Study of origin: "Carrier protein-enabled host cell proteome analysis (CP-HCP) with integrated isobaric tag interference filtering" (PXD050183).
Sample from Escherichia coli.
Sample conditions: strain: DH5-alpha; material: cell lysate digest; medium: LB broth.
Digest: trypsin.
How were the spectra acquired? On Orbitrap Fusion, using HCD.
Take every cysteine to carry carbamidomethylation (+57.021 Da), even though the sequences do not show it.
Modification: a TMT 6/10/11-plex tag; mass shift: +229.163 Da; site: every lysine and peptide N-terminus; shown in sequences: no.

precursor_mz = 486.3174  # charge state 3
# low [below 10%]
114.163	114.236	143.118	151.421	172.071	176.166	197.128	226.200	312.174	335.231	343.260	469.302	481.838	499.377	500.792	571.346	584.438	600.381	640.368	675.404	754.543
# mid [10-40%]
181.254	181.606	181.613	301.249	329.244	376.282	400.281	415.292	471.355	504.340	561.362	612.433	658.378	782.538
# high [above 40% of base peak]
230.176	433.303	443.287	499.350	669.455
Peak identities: 376.282 = y1 +K, 433.303 = y2 +G, 504.340 = y3 +A, 561.362 = y4 +G, 675.404 = y5 +N, 343.260 = b1 +I, 400.281 = b2 +G, 499.350 = b3 +V, 612.433 = b4 +L, 669.455 = b5 +G, 782.538 = b6 +L, 415.292 = y2-H2O, 658.378 = y5-NH3, 471.355 = a3, 584.438 = a4, 754.543 = a6
Best candidate: IGVLGLNGAGK, probability 99%
PTMs: only the fixed ones | Chemical formula: C60[13C]8H119N15[15N]2O17 | Measured neutral mass: 1455.930 Da | Order not fixed by the main ion series: none